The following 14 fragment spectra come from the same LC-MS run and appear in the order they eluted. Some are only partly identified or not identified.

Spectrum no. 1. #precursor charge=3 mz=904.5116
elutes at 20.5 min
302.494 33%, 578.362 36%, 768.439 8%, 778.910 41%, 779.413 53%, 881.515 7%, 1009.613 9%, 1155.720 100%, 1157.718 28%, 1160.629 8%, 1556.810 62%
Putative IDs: none found
Observed mass: 2710.513 Da

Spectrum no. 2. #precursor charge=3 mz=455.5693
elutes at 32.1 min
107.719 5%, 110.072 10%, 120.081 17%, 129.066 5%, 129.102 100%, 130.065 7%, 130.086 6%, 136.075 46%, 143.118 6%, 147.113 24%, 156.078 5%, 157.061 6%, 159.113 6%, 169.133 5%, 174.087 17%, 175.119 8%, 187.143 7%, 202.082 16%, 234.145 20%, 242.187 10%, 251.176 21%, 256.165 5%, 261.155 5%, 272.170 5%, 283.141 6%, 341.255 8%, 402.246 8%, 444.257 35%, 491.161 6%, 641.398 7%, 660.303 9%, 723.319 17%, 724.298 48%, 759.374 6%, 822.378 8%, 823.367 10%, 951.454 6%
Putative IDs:
1) NSVIKVPMM(+15.99)N(+0.98)SK	50%
2) NSVIKVPM(+15.99)MN(+0.98)SK	45%
Localization is not certain.
Species: Homo sapiens; Observed mass: 1363.686 Da
Assignments for the leading candidate:
ion	m/z
y1-H2O	129.10
y1-NH3	130.09
y1	147.11
a2	174.09
b2	202.08
y2	234.15
b3-H2O	283.14
int(VIK)	341.26
int(PMM(+15.99)N(+0.98))	491.16
b6	641.40
y6-CH4SO	660.30
y6	724.30
y7-CH4SO	759.37
y7	823.37
y8	951.45

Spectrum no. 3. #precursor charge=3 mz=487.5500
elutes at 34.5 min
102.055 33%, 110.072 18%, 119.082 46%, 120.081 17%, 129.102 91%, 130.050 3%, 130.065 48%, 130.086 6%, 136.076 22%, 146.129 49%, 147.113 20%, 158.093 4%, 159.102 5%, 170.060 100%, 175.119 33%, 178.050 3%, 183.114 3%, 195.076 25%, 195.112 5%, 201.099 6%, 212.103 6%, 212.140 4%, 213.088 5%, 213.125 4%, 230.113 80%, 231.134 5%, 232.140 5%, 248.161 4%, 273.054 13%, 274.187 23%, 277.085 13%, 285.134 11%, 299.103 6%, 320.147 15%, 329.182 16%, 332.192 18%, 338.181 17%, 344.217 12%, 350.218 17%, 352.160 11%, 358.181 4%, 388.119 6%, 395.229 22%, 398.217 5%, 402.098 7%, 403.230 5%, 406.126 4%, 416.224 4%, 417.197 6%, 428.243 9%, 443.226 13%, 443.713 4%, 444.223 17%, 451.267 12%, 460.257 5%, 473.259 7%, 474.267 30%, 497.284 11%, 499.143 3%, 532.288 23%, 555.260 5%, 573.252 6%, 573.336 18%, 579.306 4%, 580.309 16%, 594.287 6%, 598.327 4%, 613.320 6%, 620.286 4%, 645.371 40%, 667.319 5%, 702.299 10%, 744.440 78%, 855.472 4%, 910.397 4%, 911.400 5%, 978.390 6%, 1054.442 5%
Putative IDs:
1) TQVVDC(+57.02)GEYTC(+57.02)K via the M+1 peak	45%
Observed mass: 1459.628 Da (M+1 peak)
Assignments:
ion	m/z
E immonium	102.06
y1-H2O	129.10
y1-NH3	130.09
Y immonium	136.08
y1	147.11
b2-H2O	212.10
b2-NH3	213.09
b2	230.11
b3	329.18
b4	428.24

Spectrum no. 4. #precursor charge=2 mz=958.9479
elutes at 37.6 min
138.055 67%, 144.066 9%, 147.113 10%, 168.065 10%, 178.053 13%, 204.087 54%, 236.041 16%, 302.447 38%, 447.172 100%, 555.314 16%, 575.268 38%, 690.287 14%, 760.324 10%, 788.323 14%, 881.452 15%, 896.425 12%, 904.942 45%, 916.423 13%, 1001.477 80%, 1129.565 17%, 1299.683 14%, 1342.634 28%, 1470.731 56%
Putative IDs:
1) GMADQDGLKPTIDKPSED	90%
PTMs: none; Formula: C79H129N21O32S; Error: -1.1 ppm; Share of listed intensity explained: 58%; Species: Homo sapiens; Observed mass: 1915.881 Da; Specificity: one end was not made by the enzyme
Assignments:
ion	m/z
y4	447.17
int(PTIDK)	555.31
y5	575.27
y6	690.29
a8	760.32
b8	788.32
b9	916.42
y9	1001.48
y10	1129.57
y12	1299.68
b13	1342.63
b14	1470.73

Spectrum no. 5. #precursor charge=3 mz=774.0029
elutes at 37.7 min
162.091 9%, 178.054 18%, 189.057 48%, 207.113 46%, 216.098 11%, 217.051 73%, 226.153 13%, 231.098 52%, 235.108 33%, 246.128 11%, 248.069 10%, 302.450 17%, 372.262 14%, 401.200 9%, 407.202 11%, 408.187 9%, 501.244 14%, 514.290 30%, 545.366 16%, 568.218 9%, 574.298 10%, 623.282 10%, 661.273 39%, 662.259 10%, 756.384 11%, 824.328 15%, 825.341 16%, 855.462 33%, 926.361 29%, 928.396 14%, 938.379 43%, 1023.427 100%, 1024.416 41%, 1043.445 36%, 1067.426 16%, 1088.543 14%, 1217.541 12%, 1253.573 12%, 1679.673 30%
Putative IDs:
1) FSPATHPSEGLEENYC(+57.02)RNPD	90%
PTMs: carbamidomethylation on C16; Formula: C98H142N28O36S; Error: +0.3 ppm; Share of listed intensity explained: 38%; Species: Homo sapiens; Observed mass: 2318.987 Da; Specificity: one end was not made by the enzyme
Assignments:
ion	m/z
a2	207.11
y2	231.10
b2	235.11
int(PATH)	407.20
y4	501.24
b6-H2O	623.28
y5	661.27
y6	824.33
y7	938.38
y18++	1043.45
y8	1067.43
b12	1253.57
y14	1679.67

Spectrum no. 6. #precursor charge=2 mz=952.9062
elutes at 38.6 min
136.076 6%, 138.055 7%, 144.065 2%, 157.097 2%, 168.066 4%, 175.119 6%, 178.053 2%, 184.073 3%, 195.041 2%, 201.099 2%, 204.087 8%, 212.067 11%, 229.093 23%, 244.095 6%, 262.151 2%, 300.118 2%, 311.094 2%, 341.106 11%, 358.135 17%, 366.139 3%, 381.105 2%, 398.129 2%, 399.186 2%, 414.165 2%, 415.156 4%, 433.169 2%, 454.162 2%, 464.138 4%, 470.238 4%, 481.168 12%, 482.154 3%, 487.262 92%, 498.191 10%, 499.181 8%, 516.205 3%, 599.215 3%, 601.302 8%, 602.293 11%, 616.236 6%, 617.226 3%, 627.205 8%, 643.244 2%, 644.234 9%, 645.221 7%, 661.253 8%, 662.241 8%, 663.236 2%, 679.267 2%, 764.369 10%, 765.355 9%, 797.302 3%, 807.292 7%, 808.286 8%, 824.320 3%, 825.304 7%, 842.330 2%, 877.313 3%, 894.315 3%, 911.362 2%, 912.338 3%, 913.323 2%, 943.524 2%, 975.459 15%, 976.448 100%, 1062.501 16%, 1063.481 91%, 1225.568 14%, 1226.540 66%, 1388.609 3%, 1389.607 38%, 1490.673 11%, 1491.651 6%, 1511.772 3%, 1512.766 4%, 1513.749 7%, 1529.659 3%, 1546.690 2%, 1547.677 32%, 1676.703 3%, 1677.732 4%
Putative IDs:
1) NNEGTYYSPN(+0.98)YNPQSR	55%
2) NNEGTYYSPNYN(+0.98)PQSR	45%
Localization is not certain.
Species: Homo sapiens; Observed mass: 1903.798 Da
Assignments for the leading candidate:
ion	m/z
Y immonium	136.08
y1	175.12
a2	201.10
b2-NH3	212.07
b2	229.09
int(NE)	244.10
y2	262.15
int(SPN(+0.98))	300.12
b3-NH3	341.11
b3	358.14
b4-NH3	398.13
int(YYS)	414.17
b4	415.16
y4-NH3	470.24
y4	487.26
b5-H2O	498.19
b5-NH3	499.18
b5	516.21
y5	601.30
b6-H2O	661.25
b6-NH3	662.24
b6	679.27
y6	764.37
b7-H2O	824.32
b7-NH3	825.30
b7	842.33
b8-H2O	911.36
b8-NH3	912.34
y8	976.45
y9	1063.48
y10	1226.54
y11	1389.61
y13-H2O	1529.66
y13	1547.68
y14	1676.70

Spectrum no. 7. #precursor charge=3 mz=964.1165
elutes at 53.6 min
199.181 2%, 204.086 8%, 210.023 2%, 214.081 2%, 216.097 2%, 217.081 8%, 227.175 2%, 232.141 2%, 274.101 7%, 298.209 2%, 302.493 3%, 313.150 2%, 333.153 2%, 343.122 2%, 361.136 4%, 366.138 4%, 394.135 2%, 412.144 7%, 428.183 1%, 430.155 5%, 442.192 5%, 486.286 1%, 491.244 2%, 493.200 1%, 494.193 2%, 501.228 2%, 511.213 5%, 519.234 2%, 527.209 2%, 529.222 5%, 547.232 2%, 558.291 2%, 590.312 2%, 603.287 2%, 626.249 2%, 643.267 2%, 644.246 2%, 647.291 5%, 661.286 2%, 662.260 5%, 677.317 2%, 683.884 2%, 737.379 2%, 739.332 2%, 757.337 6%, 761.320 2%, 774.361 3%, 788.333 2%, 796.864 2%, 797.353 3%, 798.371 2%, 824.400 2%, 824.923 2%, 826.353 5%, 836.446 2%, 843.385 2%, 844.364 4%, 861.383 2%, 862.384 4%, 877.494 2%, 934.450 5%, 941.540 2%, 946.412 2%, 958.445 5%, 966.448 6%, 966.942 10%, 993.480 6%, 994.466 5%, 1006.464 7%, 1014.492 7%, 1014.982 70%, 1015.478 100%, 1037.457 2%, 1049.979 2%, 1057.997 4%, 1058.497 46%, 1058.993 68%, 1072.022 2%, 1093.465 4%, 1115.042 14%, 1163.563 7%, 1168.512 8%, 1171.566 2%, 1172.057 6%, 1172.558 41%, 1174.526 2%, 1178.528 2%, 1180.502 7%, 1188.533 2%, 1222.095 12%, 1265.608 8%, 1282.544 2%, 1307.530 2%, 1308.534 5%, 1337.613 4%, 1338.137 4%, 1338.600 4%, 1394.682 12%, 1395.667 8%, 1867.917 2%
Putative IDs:
1) SEGSSVN(+0.98)LSPPLEQC(+57.02)VPDRGQQYQ(+0.98)GR	40%
2) SEGSSVN(+0.98)LSPPLEQC(+57.02)VPDRGQ(+0.98)QYQGR	30%
3) SEGSSVN(+0.98)LSPPLEQC(+57.02)VPDRGQQ(+0.98)YQGR	30%
Localization is not certain.
Species: Homo sapiens; Observed mass: 2889.328 Da
Assignments for the leading candidate:
ion	m/z
b2	217.08
y2	232.14
b3	274.10
b4-H2O	343.12
b4	361.14
b5-H2O	430.16
b6-H2O	529.22
b6	547.23
y10++	603.29
b7-H2O	644.25
b7	662.26
b8-H2O	757.34
y13++	796.86
b9-H2O	844.36
y14++	861.38
b9	862.38
prec-NH3+++	958.45
y16++	966.45
y16++ iso1	966.94
y8	993.48
y17-NH3++	1006.46
y17++	1014.98
y17++ iso1	1015.48
y18-NH3++	1049.98
y18++	1058.50
y18++ iso1	1058.99
y19++	1115.04
y20-H2O++	1163.56
y20++	1172.56
y10-NH3	1188.53
y21++	1222.10
y22++	1265.61
y24++	1337.61

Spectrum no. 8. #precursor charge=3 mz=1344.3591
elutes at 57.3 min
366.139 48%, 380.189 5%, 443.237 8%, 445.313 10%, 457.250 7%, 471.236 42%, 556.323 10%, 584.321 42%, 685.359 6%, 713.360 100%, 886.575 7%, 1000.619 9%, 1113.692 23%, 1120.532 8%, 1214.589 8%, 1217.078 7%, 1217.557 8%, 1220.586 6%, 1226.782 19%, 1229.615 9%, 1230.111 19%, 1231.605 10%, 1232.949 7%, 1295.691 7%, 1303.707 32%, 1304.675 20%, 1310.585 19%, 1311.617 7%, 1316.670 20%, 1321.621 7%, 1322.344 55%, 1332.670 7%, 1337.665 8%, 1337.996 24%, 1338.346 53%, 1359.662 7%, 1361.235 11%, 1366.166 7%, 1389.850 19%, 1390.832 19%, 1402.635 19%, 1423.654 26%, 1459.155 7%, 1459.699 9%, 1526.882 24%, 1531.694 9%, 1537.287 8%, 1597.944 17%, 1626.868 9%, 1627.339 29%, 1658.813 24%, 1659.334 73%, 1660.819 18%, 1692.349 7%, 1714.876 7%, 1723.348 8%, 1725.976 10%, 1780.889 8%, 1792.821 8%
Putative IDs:
1) SFVHLEPM(+15.99)SHELPC(+57.02)GHTQTVQAHYILNGGTLLGLKK via the M+2 peak	65%
2) SFVHLEPM(+15.99)SHELPC(+57.02)GHTQ(+0.98)TVQAHYILNGGTLLGLKK via the M+1 peak	15%
Deamidation and a 13C precursor both add about 1 Da.
Observed mass: 4030.055 Da (M+2 peak)
Assignments for the leading candidate:
ion	m/z
a4	443.24
y4	445.31
b4	471.24
a5	556.32
b5	584.32
b6	713.36
y9	886.58
y10	1000.62
y11	1113.69
y12	1226.78
y24++	1303.71
b11	1310.59
b23-H2O++	1311.62
prec-H2O+++	1337.67
prec-NH3+++	1338.00
b12-CH4SO	1359.66
y13	1389.85
b12	1423.65
y14	1526.88
y15	1597.94
y31-NH3++	1714.88
y31++	1723.35
y16	1725.98

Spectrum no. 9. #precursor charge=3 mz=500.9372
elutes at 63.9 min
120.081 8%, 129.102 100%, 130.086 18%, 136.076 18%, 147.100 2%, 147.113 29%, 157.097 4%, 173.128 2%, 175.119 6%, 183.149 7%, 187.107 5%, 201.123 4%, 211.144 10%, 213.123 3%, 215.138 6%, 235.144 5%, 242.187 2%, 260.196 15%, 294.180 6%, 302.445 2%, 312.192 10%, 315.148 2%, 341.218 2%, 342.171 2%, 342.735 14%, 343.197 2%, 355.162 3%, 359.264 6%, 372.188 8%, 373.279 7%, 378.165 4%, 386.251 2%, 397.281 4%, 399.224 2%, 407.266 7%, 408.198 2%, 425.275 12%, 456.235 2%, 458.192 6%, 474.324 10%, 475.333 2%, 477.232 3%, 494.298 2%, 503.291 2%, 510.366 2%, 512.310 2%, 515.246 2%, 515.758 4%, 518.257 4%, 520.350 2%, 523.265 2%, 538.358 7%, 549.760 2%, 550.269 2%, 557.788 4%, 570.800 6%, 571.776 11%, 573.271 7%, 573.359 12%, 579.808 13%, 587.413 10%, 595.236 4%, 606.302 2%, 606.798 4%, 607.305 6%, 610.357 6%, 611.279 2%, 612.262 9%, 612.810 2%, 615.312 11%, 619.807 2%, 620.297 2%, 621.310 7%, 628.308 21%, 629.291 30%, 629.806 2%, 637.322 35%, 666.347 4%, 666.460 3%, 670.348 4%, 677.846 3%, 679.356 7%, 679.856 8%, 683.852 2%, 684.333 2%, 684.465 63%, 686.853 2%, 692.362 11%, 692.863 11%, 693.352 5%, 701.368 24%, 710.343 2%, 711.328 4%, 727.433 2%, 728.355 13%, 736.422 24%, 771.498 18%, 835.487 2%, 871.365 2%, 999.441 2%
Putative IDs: no reliable match
Observed mass: 1499.790 Da

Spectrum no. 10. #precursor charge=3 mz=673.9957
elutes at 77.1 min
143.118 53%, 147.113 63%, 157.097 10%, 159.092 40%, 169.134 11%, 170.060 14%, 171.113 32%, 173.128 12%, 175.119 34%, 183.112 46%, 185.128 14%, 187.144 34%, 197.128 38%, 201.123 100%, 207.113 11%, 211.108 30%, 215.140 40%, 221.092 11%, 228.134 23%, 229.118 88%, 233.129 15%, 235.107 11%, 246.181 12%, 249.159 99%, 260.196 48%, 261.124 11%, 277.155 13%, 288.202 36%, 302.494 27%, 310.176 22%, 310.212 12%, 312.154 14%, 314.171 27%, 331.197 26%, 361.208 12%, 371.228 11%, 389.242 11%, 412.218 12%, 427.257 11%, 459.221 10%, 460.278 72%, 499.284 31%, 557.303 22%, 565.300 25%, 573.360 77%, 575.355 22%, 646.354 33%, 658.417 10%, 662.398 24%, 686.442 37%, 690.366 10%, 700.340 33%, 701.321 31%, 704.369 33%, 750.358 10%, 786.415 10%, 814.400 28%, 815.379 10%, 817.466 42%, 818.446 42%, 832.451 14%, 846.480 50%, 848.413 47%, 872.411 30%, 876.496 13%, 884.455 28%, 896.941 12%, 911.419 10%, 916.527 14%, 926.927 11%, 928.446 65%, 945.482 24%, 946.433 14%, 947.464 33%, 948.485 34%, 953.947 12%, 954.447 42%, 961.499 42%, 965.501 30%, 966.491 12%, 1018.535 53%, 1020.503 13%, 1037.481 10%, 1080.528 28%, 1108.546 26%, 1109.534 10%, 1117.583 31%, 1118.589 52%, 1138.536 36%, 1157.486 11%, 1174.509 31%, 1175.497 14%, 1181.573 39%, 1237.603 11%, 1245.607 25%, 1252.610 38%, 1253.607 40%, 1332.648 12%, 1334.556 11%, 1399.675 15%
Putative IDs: unidentified
Observed mass: 2018.965 Da

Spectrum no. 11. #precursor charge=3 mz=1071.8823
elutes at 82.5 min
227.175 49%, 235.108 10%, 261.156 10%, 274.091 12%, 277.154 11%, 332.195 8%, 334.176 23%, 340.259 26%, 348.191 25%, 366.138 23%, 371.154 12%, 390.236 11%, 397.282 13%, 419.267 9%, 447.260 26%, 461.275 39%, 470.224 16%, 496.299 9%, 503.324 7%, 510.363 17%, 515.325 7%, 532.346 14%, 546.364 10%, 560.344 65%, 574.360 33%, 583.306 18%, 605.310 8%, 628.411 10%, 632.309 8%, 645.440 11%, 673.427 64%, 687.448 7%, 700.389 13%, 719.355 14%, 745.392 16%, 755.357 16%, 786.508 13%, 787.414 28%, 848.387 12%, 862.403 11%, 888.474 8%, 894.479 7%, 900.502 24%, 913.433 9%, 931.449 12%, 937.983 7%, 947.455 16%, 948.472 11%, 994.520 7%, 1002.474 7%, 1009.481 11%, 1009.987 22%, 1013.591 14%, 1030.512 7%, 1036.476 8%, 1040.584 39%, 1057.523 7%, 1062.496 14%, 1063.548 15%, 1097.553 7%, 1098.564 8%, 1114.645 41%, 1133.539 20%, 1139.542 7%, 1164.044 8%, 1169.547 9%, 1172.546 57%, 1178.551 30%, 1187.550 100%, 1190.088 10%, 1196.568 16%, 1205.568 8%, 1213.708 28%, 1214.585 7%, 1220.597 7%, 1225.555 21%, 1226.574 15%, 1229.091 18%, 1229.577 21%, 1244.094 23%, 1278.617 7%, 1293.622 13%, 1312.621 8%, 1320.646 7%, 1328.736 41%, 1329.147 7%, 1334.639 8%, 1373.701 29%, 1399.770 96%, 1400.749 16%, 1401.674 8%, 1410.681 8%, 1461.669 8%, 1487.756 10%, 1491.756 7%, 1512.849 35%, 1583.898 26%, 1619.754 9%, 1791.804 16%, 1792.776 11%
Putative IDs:
1) ILATATTSTSGMVEASQM(+15.99)PTVIYVSPVNTVK via the M+1 peak	20%
2) ILATATTSTSGM(+15.99)VEASQMPTVIYVSPVNTVK via the M+1 peak	15%
3) ILATATTSTSGMVEASQ(+0.98)M(+15.99)PTVIYVSPVNTVK	10%
Observed mass: 3212.625 Da (M+1 peak)
Assignments for the leading candidate:
ion	m/z
b2	227.18
y4	461.28
y5	560.34
y13-NH3++	700.39
y13-NH3	1399.77

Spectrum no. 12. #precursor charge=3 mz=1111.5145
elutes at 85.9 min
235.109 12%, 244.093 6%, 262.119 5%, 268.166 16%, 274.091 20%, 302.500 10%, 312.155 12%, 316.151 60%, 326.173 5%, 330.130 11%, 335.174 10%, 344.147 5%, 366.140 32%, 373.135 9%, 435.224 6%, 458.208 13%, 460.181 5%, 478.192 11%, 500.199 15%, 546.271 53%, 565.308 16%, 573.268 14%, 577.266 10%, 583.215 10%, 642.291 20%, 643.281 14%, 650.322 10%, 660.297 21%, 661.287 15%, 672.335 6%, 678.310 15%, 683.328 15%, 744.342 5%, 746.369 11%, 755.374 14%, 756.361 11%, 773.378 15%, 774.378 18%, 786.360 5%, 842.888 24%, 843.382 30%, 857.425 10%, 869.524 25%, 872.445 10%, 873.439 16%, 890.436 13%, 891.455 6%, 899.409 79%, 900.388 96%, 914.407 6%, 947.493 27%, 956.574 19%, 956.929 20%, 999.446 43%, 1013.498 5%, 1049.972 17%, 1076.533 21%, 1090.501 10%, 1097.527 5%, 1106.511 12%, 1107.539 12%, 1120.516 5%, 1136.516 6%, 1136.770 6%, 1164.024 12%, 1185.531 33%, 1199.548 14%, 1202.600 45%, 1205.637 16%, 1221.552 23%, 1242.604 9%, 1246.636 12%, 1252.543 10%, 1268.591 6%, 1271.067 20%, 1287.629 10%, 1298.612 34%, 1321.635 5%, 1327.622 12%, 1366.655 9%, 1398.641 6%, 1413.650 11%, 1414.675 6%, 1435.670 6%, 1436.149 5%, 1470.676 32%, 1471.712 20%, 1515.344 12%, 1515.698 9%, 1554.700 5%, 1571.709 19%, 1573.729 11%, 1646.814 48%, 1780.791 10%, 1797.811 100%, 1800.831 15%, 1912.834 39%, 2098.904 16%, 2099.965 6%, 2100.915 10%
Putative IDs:
1) SLDFNTLVDN(+0.98)ISVDPETGDLWVGC(+57.02)HPNGMK via the M+1 peak	90%
PTMs: deamidation on N10 and carbamidomethylation on C24; Formula: C144H219N37O50S2; Share of listed intensity explained: 55%; Species: Homo sapiens; Observed mass: 3331.522 Da (M+1 peak)
Assignments:
ion	m/z
int(FN)	262.12
int(VDP)	312.16
b3	316.15
int(VDN(+0.98))	330.13
y3	335.17
int(DN(+0.98)I)	344.15
int(DFNT)	478.19
int(PETGD)	500.20
y5	546.27
b5	577.27
b6-H2O	660.30
b6-NH3	661.29
b6	678.31
y6	683.33
b7-H2O	773.38
b7-NH3	774.38
y14++	786.36
b8-H2O	872.45
b8-NH3	873.44
y16++	899.41
y8	900.39
y17++	956.93
y9	999.45
y19++	1049.97
y20++	1106.51
b10	1120.52
y21++	1164.02
y10	1185.53
y22++	1221.55
y23++	1271.07
y11	1298.61
y24++	1327.62
y12	1413.65
y13	1470.68
y14-NH3	1554.70
y14	1571.71
y16-NH3	1780.79
y16	1797.81
y17	1912.83
y19	2098.90

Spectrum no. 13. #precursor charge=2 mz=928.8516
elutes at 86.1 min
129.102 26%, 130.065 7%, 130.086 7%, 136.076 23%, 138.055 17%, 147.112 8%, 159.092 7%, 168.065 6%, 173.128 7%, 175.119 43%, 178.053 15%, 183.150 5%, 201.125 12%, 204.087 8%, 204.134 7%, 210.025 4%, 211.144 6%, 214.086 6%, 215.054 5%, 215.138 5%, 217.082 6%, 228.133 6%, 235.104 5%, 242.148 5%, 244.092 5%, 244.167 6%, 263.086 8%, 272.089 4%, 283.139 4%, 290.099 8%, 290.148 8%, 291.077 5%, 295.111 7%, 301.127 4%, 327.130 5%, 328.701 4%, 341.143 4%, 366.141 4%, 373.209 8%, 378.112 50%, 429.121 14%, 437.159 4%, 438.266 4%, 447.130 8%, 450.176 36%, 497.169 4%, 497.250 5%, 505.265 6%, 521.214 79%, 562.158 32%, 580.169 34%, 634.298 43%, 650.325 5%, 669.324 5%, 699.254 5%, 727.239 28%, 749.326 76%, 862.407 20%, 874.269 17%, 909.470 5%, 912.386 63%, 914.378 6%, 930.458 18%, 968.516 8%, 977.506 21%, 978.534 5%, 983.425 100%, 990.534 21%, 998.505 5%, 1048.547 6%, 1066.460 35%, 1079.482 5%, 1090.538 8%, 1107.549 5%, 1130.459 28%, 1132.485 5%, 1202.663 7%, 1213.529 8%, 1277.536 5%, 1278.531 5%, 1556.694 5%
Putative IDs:
1) C(+39.99)FSSDFM(+15.99)AYDIAC(+57.02)DR	75%
Observed mass: 1855.689 Da
Assignments:
ion	m/z
Y immonium	136.08
y1	175.12
a2	263.09
int(SSD-H2O)	272.09
int(SSD)	290.10
y2	290.15
b2	291.08
int(FM(+15.99))	295.11
b3	378.11
b4-H2O	447.13
y3	450.18
int(SDFM(+15.99))	497.17
y4	521.21
b5-H2O	562.16
b5	580.17
y5	634.30
b6	727.24
y6	749.33
b7	874.27
y7	912.39
y8	983.43
y9-CH4SO	1066.46
y9	1130.46
y10-CH4SO	1213.53
y10	1277.54
y10 iso1	1278.53

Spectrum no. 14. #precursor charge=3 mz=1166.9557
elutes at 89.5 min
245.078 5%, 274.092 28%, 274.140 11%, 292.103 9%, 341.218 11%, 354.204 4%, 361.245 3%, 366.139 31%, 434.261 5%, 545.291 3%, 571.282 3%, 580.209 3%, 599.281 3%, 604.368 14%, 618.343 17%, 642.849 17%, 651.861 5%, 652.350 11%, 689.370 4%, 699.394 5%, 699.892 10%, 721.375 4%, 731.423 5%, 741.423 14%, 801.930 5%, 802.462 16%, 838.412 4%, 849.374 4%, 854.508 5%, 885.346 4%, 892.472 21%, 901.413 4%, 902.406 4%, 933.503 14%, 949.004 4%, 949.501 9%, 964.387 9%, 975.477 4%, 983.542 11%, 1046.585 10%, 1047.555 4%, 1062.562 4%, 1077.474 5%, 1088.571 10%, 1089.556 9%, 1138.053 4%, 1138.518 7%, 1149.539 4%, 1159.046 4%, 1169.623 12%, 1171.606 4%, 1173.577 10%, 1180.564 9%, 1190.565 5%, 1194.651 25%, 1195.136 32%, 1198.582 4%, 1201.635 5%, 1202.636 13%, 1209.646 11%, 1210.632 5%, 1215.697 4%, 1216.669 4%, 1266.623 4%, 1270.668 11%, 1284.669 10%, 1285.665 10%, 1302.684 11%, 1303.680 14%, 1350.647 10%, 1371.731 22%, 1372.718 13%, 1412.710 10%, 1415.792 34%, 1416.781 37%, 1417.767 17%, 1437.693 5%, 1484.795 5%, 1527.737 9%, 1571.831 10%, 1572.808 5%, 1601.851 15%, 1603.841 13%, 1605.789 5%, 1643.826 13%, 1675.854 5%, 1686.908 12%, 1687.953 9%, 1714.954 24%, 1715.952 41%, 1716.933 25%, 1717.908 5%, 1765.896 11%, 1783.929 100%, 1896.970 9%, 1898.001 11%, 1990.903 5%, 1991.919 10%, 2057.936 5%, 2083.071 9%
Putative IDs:
1) VETVDRFQ(+0.98)ILTLWLPDSLTTWEIHGLSLSK	65%
2) VETVDRFQILTLWLPDSLTTWEIHGLSLSK via the M+1 peak	15%
Deamidation and a 13C precursor both add about 1 Da.
Observed mass: 3497.845 Da
Assignments for the leading candidate:
ion	m/z
y4	434.26
b9++	545.29
y6	604.37
b11++	652.35
b12-H2O++	699.89
y7	741.42
b13++	801.93
y8	854.51
y16++	892.47
y17++	949.00
y17++ iso1	949.50
y9	983.54
b9	1089.56
y10	1169.62
b10	1202.64
y11	1270.67
b11-H2O	1285.67
b11	1303.68
y12	1371.73
b12	1416.78
y13	1484.80
y14	1571.83
b14	1715.95
y16-H2O	1765.90
y16	1783.93
y17	1896.97
y18	2083.07

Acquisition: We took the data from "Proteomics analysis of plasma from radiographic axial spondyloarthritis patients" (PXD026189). Source organism: Homo sapiens. Plasma proteomics of biologic-naive axial spondyloarthritis patients before and during treatment with the TNF inhibitor adalimumab, sampled at baseline, day 3-5, week 2 and week 14. Patients were classified as responders or non-responders by ASAS20 at week 14 to find markers of treatment effect and response. Sample conditions: material: depleted plasma; treatment: adalimumab; clinical group: axial spondyloarthritis, non-responder. Protein cleavage by trypsin. Instrument for these spectra: Q Exactive HF.